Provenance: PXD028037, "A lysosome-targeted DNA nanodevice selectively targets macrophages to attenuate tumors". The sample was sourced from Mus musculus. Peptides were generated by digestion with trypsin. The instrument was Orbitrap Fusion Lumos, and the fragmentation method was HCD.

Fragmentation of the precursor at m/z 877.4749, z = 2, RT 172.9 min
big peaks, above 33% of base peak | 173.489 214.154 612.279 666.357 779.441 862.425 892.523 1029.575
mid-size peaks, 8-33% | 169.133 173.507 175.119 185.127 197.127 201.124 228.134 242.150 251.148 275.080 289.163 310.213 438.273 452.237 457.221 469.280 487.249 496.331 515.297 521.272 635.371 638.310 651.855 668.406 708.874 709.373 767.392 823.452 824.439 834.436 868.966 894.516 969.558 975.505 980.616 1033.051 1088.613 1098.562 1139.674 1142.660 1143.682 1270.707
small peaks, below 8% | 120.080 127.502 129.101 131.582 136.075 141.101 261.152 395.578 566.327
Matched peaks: 175.12 = y1, 289.16 = y2, 666.36 = y5, 779.44 = y6, 892.52 = y7, 1029.58 = y8, 515.30 = y8²⁺, 1142.66 = y9, 708.87 = y11²⁺, 612.28 = b5, 862.43 = b7, 975.51 = b8, 651.86 = b11²⁺, 197.13 = a2, 310.21 = a3, 868.97 = precursor-NH3²⁺, 228.13 = int LN, 251.15 = int LH, 275.08 = int NC(+57.02), 136.08 = Y immonium, 709.37 = y11²⁺ iso1
Hits: {"(-17.03)-QLLNC(+57.02)LHIITLYNR": "99%"}
Modified residues: cyclisation to pyroglutamate on the N-terminus and carbamidomethylation on C5 | Chemical formula: C79H128N22O21S | Monoisotopic mass: 1752.9345 Da | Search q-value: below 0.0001 | Observed mass: 1752.935 Da | Stretches of unproven order: Q1-L3, N4-C5, T10-L11